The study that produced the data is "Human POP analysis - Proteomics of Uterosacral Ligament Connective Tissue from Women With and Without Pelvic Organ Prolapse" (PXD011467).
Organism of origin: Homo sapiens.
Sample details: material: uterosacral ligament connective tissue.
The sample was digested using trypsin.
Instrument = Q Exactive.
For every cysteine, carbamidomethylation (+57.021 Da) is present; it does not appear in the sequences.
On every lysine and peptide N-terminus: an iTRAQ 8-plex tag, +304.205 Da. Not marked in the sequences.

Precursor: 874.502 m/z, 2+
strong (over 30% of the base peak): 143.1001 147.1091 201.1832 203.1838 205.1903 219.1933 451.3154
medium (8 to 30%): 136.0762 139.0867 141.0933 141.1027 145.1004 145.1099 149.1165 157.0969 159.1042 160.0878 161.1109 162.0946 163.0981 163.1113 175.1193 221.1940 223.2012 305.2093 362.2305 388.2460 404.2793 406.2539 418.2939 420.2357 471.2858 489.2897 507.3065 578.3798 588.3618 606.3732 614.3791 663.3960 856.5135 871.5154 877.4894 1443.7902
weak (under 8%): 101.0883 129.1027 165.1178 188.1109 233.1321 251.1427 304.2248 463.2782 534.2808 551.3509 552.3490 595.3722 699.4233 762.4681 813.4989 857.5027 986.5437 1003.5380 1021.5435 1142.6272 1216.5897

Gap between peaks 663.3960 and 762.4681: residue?
The step is 99.0721; valine (V) has residue mass 99.0684 and matches it.

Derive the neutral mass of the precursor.
1746.989 Da, from (m/z − 1.00728) × 2.

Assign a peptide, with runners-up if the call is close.
TTVGVDGSLYK
Confidence in the match: high
Alternatives: nothing close

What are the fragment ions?
mz,ion
451.32,y1
614.38,y2
871.52,y5
986.54,y6
1142.63,y8
507.31,b2
606.37,b3
663.40,b4
762.47,b5
877.49,b6
1021.54,b8
588.36,b3-H2O
1003.54,b8-H2O
578.38,a3
136.08,Y immonium
305.21,intact tag

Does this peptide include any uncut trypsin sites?
None.

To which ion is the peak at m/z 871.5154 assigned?
The identity of the m/z 871.5154 peak is y5: the last 5 residues (GSLYK), charge 1+.